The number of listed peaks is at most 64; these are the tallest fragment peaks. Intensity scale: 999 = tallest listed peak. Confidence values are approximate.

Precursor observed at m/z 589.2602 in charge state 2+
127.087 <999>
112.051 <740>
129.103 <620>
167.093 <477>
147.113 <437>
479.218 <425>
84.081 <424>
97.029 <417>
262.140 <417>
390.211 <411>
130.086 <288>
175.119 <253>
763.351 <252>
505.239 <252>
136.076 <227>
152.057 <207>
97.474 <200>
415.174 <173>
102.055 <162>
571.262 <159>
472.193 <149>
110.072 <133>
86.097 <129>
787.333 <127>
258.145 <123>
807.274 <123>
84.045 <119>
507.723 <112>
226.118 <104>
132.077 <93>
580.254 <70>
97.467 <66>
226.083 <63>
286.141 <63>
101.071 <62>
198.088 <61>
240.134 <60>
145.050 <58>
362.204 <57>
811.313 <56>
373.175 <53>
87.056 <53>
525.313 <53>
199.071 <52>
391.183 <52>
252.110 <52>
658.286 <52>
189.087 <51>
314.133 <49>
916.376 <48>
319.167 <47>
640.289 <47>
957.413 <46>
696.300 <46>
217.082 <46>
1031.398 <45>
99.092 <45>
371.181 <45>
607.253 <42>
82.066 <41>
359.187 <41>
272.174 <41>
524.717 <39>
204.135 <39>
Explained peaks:
- 147.11: y1
- 262.14: y2
- 391.18: y3
- 607.25: y5
- 763.35: y7
- 957.41: y8
- 479.22: y8 2+
- 507.72: y9 2+
- 415.17: b3
- 472.19: b4
- 571.26: b5
- 658.29: b6
- 787.33: b7
- 916.38: b8
- 1031.40: b9
- 129.10: y1-H2O
- 130.09: y1-NH3
- 373.18: y3-H2O
- 640.29: b6-H2O
- 580.25: p-H2O 2+
- 84.05: E-H2O immonium
- 84.08: K-NH3 immonium
- 102.06: E immonium
- 110.07: H immonium
- 136.08: Y immonium
Possible peptides:
1) YGH(cam)GVSEEDK (prob. 0.70)
Neutral mass: 1176.506 Da

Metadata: Source species: Mus musculus. Conditions of this sample: genotype: wild type. The digestion used trypsin. Fragment spectra were generated by HCD and measured on Q Exactive Plus.